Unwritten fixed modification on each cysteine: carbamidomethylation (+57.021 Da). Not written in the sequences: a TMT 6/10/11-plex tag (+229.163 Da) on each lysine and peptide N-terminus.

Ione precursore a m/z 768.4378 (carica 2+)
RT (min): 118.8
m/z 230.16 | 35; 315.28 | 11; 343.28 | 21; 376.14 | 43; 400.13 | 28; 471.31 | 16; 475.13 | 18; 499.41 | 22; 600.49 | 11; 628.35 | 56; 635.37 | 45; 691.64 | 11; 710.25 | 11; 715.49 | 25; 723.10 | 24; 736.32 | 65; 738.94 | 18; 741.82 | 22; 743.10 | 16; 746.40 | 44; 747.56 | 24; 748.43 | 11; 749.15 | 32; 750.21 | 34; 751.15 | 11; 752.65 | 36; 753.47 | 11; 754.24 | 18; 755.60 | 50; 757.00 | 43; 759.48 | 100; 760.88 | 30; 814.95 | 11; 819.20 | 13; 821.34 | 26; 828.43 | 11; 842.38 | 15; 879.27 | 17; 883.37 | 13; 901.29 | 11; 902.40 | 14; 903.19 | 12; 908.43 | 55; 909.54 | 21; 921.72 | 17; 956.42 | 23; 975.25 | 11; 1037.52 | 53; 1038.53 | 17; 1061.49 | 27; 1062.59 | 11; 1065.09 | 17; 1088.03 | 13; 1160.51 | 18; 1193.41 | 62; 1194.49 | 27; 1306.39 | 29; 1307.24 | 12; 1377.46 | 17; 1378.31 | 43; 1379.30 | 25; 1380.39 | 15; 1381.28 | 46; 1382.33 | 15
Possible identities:
- LGVESWCVK (0.99)
PTMs: only the fixed ones | Calculated monoisotopic mass: 1534.8583 Da | Backbone bonds with an ion: 8 of 8
What each peak is:
a1: 315.28
b1: 343.28
y1: 376.14
b2: 400.13
a3: 471.31
y2: 475.13
b3: 499.41
b4: 628.35
y3: 635.37
b5: 715.49
precursor-H2O++: 759.48
y4: 821.34
b6-H2O: 883.37
b6: 901.29
y5: 908.43
y5 iso1: 909.54
y6: 1037.52
y6 iso1: 1038.53
b7: 1061.49
b7 iso1: 1062.59
b8: 1160.51
y8: 1193.41
y8 iso1: 1194.49

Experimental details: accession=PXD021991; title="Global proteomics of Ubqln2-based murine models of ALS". Species listed for the study: Homo sapiens and Mus musculus. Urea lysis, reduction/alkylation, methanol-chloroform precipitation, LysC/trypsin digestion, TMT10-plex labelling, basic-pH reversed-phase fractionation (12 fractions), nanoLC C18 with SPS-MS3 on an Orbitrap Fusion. Sample conditions: material: hippocampus; tmt channels: Ubqln2 knockout and wild type littermates mixed; method: TMT10-plex SPS-MS3, Orbitrap Fusion; fraction: 4. The sample was digested using trypsin. How were the ions fragmented? By CID. MS2 resolution: low (0.5 m/z tolerance).